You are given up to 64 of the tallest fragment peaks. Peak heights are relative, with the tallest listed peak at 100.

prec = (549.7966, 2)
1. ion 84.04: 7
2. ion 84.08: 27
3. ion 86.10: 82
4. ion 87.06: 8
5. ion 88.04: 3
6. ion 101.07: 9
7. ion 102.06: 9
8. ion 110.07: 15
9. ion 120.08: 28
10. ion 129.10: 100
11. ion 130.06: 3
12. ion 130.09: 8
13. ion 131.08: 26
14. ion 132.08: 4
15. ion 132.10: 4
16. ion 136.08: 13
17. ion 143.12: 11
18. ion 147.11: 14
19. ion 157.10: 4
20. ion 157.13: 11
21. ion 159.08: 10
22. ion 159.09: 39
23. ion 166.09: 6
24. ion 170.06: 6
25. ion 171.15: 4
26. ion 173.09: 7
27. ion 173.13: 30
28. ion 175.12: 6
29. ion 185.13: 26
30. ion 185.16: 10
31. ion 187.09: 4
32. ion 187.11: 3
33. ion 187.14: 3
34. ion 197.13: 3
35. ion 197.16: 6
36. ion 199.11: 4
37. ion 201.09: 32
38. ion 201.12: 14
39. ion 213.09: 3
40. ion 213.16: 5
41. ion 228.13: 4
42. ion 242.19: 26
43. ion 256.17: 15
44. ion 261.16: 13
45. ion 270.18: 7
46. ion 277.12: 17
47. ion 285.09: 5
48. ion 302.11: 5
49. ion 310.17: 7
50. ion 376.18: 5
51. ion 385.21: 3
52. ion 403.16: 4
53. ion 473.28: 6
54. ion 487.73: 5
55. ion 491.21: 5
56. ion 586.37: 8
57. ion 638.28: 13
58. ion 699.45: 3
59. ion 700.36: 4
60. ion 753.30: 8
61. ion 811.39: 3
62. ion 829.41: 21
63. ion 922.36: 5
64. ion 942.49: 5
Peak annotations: {"y1": 147.11, "y2": 310.17, "y6": 700.36, "y7": 829.41, "y8": 942.49, "b1": 157.10, "b2": 270.18, "y1-NH3": 130.09, "y7-H2O": 811.39, "a1": 129.10, "a2": 242.19, "imm. E-H2O": 84.04, "imm. K-NH3": 84.08, "imm. L/I": 86.10, "imm. E": 102.06, "imm. F": 120.08, "imm. Y": 136.08}
Interpretation: (cam)-VIEGSFVYK 0.65

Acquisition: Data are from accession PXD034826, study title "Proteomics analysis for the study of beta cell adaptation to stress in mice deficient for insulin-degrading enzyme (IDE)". The sample material stems from Mus musculus. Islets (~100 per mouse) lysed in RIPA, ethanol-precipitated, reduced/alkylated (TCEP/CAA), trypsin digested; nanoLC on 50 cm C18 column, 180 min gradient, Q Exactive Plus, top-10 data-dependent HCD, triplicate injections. The sample: strain: NOD; material: pancreatic islets. Protease for the digest: trypsin. Fragment peaks have been charge-reduced to 1+ wherever their charge could be determined.